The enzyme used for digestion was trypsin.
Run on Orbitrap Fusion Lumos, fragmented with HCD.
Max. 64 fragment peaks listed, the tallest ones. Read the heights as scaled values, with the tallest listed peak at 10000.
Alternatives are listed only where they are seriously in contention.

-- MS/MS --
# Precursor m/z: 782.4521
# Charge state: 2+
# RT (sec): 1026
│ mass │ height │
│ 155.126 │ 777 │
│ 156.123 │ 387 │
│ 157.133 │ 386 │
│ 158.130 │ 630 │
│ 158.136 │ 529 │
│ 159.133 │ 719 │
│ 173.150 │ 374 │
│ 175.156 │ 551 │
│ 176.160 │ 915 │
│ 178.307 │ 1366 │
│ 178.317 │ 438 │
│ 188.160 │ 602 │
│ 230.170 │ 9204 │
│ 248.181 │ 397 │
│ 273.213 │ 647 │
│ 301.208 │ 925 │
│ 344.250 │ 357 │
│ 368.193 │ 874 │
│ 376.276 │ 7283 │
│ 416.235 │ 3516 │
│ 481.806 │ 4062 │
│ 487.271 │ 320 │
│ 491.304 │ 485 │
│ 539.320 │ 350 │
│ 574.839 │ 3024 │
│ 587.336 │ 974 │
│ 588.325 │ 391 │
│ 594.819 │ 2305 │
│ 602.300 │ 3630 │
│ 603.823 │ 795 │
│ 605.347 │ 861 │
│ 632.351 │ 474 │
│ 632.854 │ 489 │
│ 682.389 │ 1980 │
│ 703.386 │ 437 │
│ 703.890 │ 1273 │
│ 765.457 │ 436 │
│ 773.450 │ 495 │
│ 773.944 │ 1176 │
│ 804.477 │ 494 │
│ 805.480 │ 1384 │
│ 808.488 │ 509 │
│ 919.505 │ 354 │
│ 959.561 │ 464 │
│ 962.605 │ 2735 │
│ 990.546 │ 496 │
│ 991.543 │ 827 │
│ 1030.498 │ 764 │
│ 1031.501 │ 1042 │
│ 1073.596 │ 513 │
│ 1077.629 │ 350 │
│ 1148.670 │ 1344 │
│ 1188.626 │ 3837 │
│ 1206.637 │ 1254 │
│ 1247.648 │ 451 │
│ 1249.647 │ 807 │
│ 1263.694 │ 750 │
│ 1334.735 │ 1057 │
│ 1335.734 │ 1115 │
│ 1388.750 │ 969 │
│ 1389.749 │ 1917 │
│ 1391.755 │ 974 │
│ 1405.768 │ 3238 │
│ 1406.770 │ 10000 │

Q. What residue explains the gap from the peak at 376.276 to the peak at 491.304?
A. The two peaks differ by 115.028; this matches aspartate (D), residue mass 115.027.

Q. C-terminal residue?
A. Lysine, written K.

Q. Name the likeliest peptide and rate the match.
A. [TMT6plex]-ADADK[TMT6plex]NDK[TMT6plex] (99%)

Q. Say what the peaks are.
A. 230.170 intact tag; 273.213 a_1; 301.208 b_1; 376.276 y_1; 416.235 b_2; 481.806 y_4^2+; 487.271 b_3; 491.304 y_2; 539.320 y_5^2+; 574.839 y_6^2+; 587.336 y_3-H2O; 588.325 y_3-NH3; 594.819 b_7^2+; 602.300 b_4; 605.347 y_3; 632.351 y_7^2+; 632.854 y_7^2+ isotope; 773.450 prec-H2O^2+; 773.944 prec-NH3^2+; 959.561 b_5; 962.605 y_4; 1073.596 b_6; 1077.629 y_5; 1148.670 y_6; 1188.626 b_7; 1263.694 y_7